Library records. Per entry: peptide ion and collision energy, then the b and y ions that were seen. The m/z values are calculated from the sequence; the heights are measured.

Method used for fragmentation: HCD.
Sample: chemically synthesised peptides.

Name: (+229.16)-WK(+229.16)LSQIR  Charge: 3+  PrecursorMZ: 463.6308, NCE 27
175.119 30 y(1)
443.799 10 b(3)(2+)
487.321 20 y(6)(2+)
551.345 60 b(5)(2+)
607.887 50 b(6)(2+)
616.378 100 y(5)

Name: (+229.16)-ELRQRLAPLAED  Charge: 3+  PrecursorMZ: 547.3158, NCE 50
134.045 100 y(1)
263.087 5 y(2)
314.703 30 b(3)(2+)
359.213 95 b(1)
378.732 15 b(4)(2+)
456.782 60 b(5)(2+)
472.297 30 b(2)
513.325 25 b(6)(2+)
548.843 12 b(7)(2+)
597.369 23 b(8)(2+)
628.398 12 b(3)
653.911 10 b(9)(2+)
756.457 17 b(4)
912.558 3 b(5)

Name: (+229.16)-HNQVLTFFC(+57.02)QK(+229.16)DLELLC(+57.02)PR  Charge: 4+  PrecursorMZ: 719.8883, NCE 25
305.169 75 b(3)(2+)
354.703 88 b(4)(2+)
411.245 38 b(5)(2+)
461.769 25 b(6)(2+)
609.331 12 b(3)
658.370 12 y(5)
659.685 12 b(12)(3+)
686.895 12 y(9)(2+)
697.380 12 b(13)(3+)
708.399 25 b(4)
750.924 25 y(10)(2+)
787.413 25 y(6)
821.483 12 b(5)
830.939 50 y(11)(2+)
904.473 62 y(12)(2+)
978.008 50 y(13)(2+)
1028.531 100 y(14)(2+)
1085.073 62 y(15)(2+)

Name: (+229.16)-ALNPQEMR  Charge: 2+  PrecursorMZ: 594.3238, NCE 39
175.119 48 y(1)
301.207 46 b(1)
306.159 76 y(2)
414.291 36 b(2)
435.202 4 y(3)
528.334 100 b(3)
625.387 3 b(4)
660.313 25 y(5)
753.446 15 b(5)
774.356 13 y(6)
882.488 26 b(6)
887.440 18 y(7)

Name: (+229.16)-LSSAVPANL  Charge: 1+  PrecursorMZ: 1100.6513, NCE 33
246.145 3 y(2)
317.182 1 y(3)
343.254 10 b(1)
414.235 12 y(4)
430.286 8 b(2)
513.303 2 y(5)
517.318 18 b(3)
588.355 100 b(4)
687.424 100 b(5)
784.477 2 b(6)
855.514 4 b(7)
969.557 3 b(8)

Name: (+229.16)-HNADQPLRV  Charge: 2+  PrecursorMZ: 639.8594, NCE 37
274.187 4 y(2)
367.229 26 b(1)
398.201 28 b(5)(2+)
446.727 6 b(6)(2+)
481.272 11 b(2)
484.324 17 y(4)
552.309 9 b(3)
581.320 13 b(8)(2+)
612.383 87 y(5)
667.336 100 b(4)
795.395 43 b(5)
798.447 6 y(7)
912.490 21 y(8)

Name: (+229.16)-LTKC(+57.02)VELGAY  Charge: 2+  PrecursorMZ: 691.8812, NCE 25
182.081 35 y(1)
253.118 20 y(2)
310.140 20 y(3)
343.254 13 b(1)
416.252 26 b(5)(2+)
423.224 31 y(4)
480.773 43 b(6)(2+)
537.315 33 b(7)(2+)
565.826 38 b(8)(2+)
572.397 15 b(3)
601.344 100 b(9)(2+)
732.428 10 b(4)
831.496 28 b(5)
960.539 68 b(6)
1073.623 33 b(7)
1130.644 11 b(8)

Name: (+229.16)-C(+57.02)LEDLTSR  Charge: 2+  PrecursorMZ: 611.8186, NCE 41
175.119 38 y(1)
262.151 8 y(2)
363.199 6 y(3)
390.201 28 b(1)
476.283 64 y(4)
503.285 17 b(2)
591.310 13 y(5)
632.328 19 b(3)
720.352 6 y(6)
747.354 100 b(4)
833.436 9 y(7)
860.439 16 b(5)
961.486 5 b(6)

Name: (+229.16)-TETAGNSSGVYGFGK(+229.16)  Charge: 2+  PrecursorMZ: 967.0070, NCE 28
331.218 46 b(1)
376.276 52 y(1)
433.297 93 y(2)
460.260 89 b(2)
561.308 60 b(3)
580.366 28 y(3)
632.345 72 b(4)
637.387 100 y(4)
689.367 23 b(5)
800.450 97 y(5)
803.410 39 b(6)
890.442 25 b(7)
899.519 15 y(6)
956.540 48 y(7)
977.474 29 b(8)
1034.495 23 b(9)
1043.572 34 y(8)
1130.604 36 y(9)
1133.564 54 b(10)
1244.647 12 y(10)
1296.627 19 b(11)
1301.669 33 y(11)
1372.706 17 y(12)
1473.754 14 y(13)

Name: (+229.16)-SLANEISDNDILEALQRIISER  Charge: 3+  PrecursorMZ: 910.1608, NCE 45
175.119 67 y(1)
304.162 6 y(2)
317.202 58 b(1)
387.235 2 y(6)(2+)
391.194 14 y(3)
430.286 45 b(2)
451.264 1 y(7)(2+)
501.323 42 b(3)
504.278 13 y(4)
507.806 2 y(8)(2+)
543.325 14 y(9)(2+)
607.846 2 y(10)(2+)
615.366 58 b(4)
617.362 20 y(5)
664.388 3 y(11)(2+)
720.930 21 y(12)(2+)
744.409 100 b(5)
835.465 10 y(14)(2+)
857.493 25 b(6)
901.521 1 y(7)
936.495 2 y(16)(2+)
944.525 7 b(7)
993.037 1 y(17)(2+)
1014.605 1 y(8)
1057.558 2 y(18)(2+)
1059.552 13 b(8)
1085.643 4 y(9)
1214.685 2 y(10)
1288.622 17 b(10)
1327.769 2 y(11)
1401.706 1 b(11)
1514.790 2 b(12)

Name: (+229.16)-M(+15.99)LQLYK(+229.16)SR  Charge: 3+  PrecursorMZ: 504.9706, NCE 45
175.119 100 y(1)
262.151 23 y(2)
310.208 8 y(3)(2+)
377.206 30 b(1)
391.740 11 y(4)(2+)
448.282 16 y(5)(2+)
490.290 14 b(2)
512.311 24 y(6)(2+)
568.853 33 y(7)(2+)
618.348 9 b(3)
626.380 13 b(6)(2+)
731.432 2 b(4)
782.472 21 y(4)
895.556 18 y(5)
1023.615 10 y(6)

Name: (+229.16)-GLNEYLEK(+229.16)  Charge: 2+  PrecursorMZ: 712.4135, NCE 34
287.192 47 b(1)
376.276 100 y(1)
400.276 44 b(2)
505.318 55 y(2)
514.319 37 b(3)
618.402 39 y(3)
643.361 67 b(4)
781.466 47 y(4)
806.425 49 b(5)
910.508 12 y(5)
919.509 31 b(6)
1024.551 23 y(6)
1048.551 31 b(7)
1137.635 5 y(7)